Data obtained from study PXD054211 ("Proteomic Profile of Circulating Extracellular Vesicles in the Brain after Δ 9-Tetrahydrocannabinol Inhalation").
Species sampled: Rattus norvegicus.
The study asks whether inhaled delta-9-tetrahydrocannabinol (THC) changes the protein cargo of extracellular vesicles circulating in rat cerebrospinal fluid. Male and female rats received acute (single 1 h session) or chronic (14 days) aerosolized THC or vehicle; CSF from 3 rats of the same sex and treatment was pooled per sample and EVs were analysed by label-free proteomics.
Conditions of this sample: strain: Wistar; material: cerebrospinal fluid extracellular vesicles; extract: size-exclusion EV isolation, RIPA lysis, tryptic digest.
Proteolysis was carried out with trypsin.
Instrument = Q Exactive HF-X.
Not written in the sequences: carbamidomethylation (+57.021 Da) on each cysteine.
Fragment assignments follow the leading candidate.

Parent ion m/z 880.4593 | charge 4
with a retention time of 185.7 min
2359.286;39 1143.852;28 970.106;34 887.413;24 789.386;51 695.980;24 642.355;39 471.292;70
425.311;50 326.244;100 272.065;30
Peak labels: 471.292 = y(4); 642.355 = y(6); 789.386 = y(7); 326.244 = b(3); 425.311 = b(4)
Candidate: LLVVYPWTQRYFSKFGDLSSASAIM(+15.99)GNPQVK 0.60
Neutral mass: 3517.808 Da